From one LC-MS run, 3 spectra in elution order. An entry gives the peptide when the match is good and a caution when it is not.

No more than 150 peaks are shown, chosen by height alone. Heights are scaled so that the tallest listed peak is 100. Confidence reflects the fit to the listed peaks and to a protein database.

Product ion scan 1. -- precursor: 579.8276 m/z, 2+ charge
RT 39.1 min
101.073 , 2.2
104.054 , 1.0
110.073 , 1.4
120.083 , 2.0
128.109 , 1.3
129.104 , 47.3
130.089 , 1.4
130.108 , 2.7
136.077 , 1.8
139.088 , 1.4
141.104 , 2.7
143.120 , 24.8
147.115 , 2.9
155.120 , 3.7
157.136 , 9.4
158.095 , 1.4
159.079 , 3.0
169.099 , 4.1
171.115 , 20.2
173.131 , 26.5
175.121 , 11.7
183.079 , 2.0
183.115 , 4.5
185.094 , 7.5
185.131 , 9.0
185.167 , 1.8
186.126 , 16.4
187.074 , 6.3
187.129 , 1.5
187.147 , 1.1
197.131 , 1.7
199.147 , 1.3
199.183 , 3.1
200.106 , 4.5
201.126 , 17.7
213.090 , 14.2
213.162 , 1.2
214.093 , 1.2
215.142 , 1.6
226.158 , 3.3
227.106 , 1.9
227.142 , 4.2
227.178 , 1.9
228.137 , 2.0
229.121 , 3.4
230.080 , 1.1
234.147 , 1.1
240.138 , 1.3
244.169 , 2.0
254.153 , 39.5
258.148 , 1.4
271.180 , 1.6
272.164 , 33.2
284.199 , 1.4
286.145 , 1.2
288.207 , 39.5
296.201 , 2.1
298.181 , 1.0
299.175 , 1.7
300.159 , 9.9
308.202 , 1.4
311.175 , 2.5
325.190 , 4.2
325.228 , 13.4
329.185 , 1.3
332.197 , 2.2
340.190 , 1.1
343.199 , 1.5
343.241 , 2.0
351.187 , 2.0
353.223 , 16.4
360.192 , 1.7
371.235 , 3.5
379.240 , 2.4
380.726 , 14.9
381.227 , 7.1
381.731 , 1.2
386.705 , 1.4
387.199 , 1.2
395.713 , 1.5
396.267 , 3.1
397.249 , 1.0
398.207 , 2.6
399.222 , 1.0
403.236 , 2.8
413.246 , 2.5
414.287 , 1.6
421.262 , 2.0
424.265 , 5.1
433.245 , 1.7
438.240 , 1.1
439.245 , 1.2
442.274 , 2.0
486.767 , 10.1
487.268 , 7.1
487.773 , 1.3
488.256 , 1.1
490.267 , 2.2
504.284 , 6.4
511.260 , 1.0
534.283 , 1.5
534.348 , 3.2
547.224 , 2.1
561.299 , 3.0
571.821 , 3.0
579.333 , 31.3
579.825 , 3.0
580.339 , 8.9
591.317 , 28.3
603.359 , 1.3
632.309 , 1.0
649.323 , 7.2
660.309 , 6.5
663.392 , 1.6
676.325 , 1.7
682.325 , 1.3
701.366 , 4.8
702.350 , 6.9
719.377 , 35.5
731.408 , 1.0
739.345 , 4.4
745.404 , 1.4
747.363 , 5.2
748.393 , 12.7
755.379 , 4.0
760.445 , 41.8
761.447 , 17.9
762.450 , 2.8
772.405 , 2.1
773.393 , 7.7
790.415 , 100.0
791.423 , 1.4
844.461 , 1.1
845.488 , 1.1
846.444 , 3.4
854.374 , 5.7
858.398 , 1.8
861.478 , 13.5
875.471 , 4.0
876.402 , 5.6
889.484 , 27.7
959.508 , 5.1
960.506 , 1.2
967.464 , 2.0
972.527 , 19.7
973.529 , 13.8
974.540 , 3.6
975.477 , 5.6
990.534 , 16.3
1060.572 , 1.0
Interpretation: GKPDPEIFVR selected as M+1
Certainty: secure
Calculated mass: 1156.6241 Da; Share of listed intensity explained: 22%
Peak identities: 120.083 imm F | 158.095 y1-NH3 | 169.099 b2-NH3 | 175.121 y1 | 186.126 b2 | 187.129 b2 iso1 | 332.197 y5^2 | 360.192 b7-H2O^2 | 380.726 y6^2 | 381.227 y6^2 iso1 | 381.731 y6^2 iso2 | 398.207 b4 | 421.262 y3 | 438.240 y7^2 | 486.767 y8^2 | 487.268 y8^2 iso1 | 487.773 y8^2 iso2 | 534.348 y4 | 663.392 y5 | 719.377 b7-H2O | 760.445 y6 | 761.447 y6 iso1 | 762.450 y6 iso2 | 875.471 y7 | 972.527 y8 | 973.529 y8 iso1 | 974.540 y8 iso2

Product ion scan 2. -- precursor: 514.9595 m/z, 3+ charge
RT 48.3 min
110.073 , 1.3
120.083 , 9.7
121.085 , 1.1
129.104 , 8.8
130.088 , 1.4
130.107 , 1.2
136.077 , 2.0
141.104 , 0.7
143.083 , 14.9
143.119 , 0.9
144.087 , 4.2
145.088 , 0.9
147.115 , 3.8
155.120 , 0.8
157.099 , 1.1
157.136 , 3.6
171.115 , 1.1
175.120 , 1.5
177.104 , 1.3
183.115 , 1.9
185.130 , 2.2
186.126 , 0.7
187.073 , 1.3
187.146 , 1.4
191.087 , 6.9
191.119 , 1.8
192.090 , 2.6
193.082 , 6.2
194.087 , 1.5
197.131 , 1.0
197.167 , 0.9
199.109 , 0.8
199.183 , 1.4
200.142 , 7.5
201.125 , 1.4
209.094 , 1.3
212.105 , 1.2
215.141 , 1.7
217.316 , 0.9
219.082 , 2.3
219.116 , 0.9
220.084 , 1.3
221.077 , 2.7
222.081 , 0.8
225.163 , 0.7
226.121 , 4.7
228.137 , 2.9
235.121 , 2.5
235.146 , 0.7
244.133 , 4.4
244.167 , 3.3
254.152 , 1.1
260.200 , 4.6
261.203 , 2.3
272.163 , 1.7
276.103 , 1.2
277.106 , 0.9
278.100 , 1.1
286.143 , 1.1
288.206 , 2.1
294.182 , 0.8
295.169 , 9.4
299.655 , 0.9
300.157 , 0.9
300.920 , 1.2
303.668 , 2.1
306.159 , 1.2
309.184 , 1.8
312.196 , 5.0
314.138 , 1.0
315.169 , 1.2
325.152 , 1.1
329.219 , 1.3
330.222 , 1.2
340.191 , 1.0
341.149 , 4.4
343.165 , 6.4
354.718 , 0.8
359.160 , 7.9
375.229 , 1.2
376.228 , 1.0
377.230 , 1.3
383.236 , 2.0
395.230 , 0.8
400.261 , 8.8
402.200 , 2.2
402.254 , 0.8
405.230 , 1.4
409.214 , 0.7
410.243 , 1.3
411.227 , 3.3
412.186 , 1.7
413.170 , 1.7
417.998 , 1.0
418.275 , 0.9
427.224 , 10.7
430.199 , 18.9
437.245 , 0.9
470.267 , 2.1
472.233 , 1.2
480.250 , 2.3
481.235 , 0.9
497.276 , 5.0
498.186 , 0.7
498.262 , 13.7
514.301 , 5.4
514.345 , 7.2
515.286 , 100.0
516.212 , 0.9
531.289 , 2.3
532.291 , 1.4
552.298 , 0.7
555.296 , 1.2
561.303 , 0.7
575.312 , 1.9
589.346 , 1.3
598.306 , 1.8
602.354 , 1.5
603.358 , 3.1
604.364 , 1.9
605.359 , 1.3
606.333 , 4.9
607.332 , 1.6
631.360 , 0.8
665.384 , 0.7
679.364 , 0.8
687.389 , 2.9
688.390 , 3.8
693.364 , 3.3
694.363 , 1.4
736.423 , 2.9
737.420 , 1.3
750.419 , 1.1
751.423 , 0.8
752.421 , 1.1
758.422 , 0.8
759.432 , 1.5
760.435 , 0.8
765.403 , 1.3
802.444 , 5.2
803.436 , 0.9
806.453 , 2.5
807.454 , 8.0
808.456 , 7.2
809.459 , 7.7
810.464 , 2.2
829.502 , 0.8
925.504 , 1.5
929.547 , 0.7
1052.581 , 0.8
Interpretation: LAPHAVFLSPNFTK selected as M+1
Certainty: favoured
Peak identities: 110.073 imm H | 120.083 imm F | 121.085 imm F iso1 | 129.104 y1-H2O | 130.088 y1-NH3 | 130.107 y1-H2O iso1 | 147.115 y1 | 157.136 a2 | 185.130 b2 | 303.668 y5^2 | 377.230 y3-H2O | 395.230 y3 | 589.346 b6 | 606.333 y5 | 607.332 y5 iso1 | 679.364 y12^2 | 693.364 y6 | 694.363 y6 iso1 | 736.423 b7 | 737.420 b7 iso1 | 806.453 y7 | 807.454 y7 iso1 | 808.456 y7 iso2 | 1052.581 y9

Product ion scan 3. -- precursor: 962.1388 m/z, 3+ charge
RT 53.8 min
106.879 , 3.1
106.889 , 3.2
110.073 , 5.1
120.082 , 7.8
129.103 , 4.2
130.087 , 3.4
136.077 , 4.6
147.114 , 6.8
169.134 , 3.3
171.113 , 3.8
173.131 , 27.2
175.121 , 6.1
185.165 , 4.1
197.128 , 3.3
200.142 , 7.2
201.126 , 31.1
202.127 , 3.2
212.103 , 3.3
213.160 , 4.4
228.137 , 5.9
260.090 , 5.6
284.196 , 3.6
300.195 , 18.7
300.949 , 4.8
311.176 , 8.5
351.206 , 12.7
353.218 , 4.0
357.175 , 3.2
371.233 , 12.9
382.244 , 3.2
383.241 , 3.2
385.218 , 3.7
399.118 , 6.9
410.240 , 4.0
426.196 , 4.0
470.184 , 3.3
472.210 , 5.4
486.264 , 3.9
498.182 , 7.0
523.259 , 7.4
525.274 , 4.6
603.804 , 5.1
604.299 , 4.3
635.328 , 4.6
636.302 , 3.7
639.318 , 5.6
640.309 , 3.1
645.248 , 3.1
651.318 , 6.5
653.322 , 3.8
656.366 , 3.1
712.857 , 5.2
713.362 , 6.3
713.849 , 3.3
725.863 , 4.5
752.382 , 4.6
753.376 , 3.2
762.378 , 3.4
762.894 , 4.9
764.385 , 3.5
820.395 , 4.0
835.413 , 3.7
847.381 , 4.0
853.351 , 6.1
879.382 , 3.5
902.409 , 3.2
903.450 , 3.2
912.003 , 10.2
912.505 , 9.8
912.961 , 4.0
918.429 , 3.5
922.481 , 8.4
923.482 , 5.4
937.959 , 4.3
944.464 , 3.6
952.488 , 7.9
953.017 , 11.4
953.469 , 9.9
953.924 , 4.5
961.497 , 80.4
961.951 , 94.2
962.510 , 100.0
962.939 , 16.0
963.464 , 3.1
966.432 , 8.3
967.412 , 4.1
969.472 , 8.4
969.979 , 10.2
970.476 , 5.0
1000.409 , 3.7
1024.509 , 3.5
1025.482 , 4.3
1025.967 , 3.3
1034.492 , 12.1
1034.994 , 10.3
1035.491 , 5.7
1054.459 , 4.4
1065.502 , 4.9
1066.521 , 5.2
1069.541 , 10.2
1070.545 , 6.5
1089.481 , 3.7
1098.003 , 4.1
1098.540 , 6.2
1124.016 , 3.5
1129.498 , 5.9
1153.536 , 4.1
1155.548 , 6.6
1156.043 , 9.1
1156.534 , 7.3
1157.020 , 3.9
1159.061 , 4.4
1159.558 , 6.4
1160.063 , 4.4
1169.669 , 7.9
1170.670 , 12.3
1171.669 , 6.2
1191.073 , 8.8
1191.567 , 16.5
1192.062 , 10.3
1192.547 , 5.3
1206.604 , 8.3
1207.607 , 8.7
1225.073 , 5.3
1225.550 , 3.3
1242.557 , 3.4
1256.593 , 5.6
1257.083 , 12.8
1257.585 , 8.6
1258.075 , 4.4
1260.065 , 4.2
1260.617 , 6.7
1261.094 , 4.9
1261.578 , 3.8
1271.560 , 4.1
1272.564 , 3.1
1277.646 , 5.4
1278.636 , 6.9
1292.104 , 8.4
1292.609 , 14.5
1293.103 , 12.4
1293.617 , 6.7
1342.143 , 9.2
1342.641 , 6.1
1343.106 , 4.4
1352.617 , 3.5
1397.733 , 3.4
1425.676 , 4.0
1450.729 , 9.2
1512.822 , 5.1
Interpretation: SIVAMADQEPVRVEDLYSEDAM(ox)LER selected as M+2
Certainty: secure
Calculated mass: 2881.3474 Da; Share of listed intensity explained: 24%
Peak identities: 136.077 imm Y | 173.131 a2 | 175.121 y1 | 201.126 b2 | 202.127 b2 iso1 | 300.195 b3 | 353.218 b4-H2O | 371.233 b4 | 635.328 y5 | 966.432 y8 | 969.472 y16^2 | 969.979 y16^2 iso1 | 970.476 y16^2 iso2 | 1025.482 y17-NH3^2 | 1065.502 y9-CH4SO | 1129.498 y9 | 1155.548 y19^2 | 1156.043 y19^2 iso1 | 1159.061 y20-CH4SO^2 | 1159.558 y20-CH4SO^2 iso1 | 1160.063 y20-CH4SO^2 iso2 | 1191.073 y20^2 | 1191.567 y20^2 iso1 | 1192.062 y20^2 iso2 | 1225.073 b22-NH3^2 | 1225.550 y10-NH3 | 1256.593 y21^2 | 1292.104 y22^2 | 1292.609 y22^2 iso1 | 1293.103 y22^2 iso2 | 1293.617 y11-CH4SO

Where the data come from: The sample: material: bacterial cells; medium: meat simulation medium; time: exponential growth phase. The digesting enzyme was trypsin. Setup: Q Exactive HF-X, HCD.